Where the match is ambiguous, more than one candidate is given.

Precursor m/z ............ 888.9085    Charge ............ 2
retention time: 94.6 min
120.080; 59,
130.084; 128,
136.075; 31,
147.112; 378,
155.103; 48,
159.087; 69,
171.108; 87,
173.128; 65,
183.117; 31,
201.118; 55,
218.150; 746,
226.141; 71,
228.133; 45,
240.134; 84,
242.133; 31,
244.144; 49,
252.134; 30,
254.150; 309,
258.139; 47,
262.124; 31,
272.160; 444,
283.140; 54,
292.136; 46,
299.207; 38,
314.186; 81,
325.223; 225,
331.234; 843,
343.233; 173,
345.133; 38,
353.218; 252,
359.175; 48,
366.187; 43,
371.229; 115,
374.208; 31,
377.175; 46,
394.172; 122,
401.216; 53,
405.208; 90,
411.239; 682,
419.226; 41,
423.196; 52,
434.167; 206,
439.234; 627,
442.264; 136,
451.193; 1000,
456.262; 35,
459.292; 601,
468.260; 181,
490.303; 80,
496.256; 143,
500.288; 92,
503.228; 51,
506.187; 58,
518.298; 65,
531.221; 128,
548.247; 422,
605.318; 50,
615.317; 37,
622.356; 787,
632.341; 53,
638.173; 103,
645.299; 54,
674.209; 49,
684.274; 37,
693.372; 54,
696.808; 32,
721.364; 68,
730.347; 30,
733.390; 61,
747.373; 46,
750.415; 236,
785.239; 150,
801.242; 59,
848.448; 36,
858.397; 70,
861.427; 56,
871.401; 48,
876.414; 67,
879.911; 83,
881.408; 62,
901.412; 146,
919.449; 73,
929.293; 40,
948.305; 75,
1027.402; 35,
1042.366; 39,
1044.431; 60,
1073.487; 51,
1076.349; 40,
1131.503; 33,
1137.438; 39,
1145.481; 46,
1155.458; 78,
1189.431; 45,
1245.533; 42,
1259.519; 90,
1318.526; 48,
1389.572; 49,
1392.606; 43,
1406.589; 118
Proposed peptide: LGTVFNDEC(+47.98)QYQLAK
Reliability: 90%
PTMs: trioxidation on C9; Theoretical neutral mass: 1775.8036 Da; Precursor mass error: -0.7 ppm; Backbone bonds with an ion: 12 of 14; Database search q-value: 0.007; Observed mass: 1775.802 Da; Order taken from the database: L1-T3
Annotated peaks: 120.080: Imm-F; 130.084: y1-NH3; 136.075: Imm-Y; 147.112: y1; 218.150: y2; 254.150: b3-H2O; 272.160: b3; 331.234: y3; 343.233: a4; 353.218: b4-H2O; 371.229: b4; 442.264: y4-NH3; 459.292: y4; 490.303: a5; 500.288: b5-H2O; 506.187: int(FNDE); 518.298: b5; 615.317: b6-NH3; 622.356: y5; 632.341: b6; 730.347: b7-NH3; 733.390: y6-NH3; 747.373: b7; 750.415: y6; 858.397: b8-H2O; 876.414: b8; 879.911: p-H2O²⁺; 901.412: y7; 1027.402: b9; 1145.481: y9; 1155.458: b10; 1259.519: y10; 1318.526: b11; 1389.572: y11-NH3; 1406.589: y11

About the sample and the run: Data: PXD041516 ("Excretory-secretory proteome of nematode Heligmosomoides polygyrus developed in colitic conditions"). Source species: Heligmosomoides polygyrus bakeri. The sample: material: excretory-secretory products; time: L4 stage (6 days post infection). Protein cleavage by trypsin. The mass spectrometer used for acquisition was LTQ Orbitrap Elite.